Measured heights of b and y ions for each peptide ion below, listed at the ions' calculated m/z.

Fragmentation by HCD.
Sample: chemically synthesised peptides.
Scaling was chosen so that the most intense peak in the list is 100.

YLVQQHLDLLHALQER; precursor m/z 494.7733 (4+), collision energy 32
175.119 13 y1
277.155 32 b2
304.162 4 y2
376.223 2 b3
377.204 67 y6(2+)
432.220 18 y3
433.746 7 y7(2+)
448.918 10 y11(3+)
454.251 1 b11(3+)
490.288 14 y8(2+)
491.604 4 y12(3+)
499.259 1 b8(2+)
534.290 13 y13(3+)
545.304 49 y4
547.801 15 y9(2+)
567.313 100 y14(3+)
604.343 26 y10(2+)
605.008 34 y15(3+)
616.341 96 y5
672.873 54 y11(2+)
736.902 22 y12(2+)
753.400 50 y6
800.931 12 y13(2+)
850.466 4 y14(2+)
866.484 12 y7
979.568 7 y8
997.510 1 b8
1094.595 13 y9
1110.594 1 b9
1207.679 8 y10
1344.738 1 y11

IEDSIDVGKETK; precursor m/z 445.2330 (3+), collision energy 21
147.113 2 y1
243.134 3 b2
248.160 1 y2
331.198 2 y6(2+)
445.253 100 y8(2+)
488.769 1 y9(2+)
546.283 14 y10(2+)
562.320 1 y5
610.804 11 y11(2+)
776.415 3 y7

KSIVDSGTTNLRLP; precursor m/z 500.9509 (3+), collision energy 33
116.071 56 y1
216.134 7 b2
229.155 11 y2
249.674 1 y4(2+)
272.160 1 b5(2+)
315.676 2 b6(2+)
329.218 12 b3
357.219 5 y6(2+)
385.256 50 y3
394.711 3 b8(2+)
428.287 19 b4
498.340 74 y4
502.256 2 b10(2+)
543.314 24 b5
612.383 100 y5
630.346 7 b6
636.849 16 b12(2+)
643.359 2 y12(2+)
687.367 23 b7
693.391 3 b13(2+)
713.430 49 y6
788.415 11 b8
814.478 5 y7
889.463 4 b9
958.532 1 y9
1003.505 3 b10
1073.559 1 y10

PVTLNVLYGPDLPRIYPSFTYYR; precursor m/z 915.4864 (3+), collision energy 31
175.119 7 y1
197.128 29 b2
298.176 37 b3
338.182 1 y2
411.260 10 b4
467.227 1 y7(2+)
525.303 17 b5
624.372 19 b6
683.351 1 y10(2+)
731.878 9 y11(2+)
737.456 4 b7
788.420 60 y12(2+)
845.933 2 y13(2+)
894.459 21 y14(2+)
900.519 3 b8
922.970 66 y15(2+)
933.446 4 y7
1004.502 79 y16(2+)
1061.044 100 y17(2+)
1096.510 2 y8
1110.578 38 y18(2+)
1167.599 60 y19(2+)
1169.620 1 b11
1209.594 2 y9
1224.141 25 y20(2+)
1274.665 64 y21(2+)
1324.200 8 y22(2+)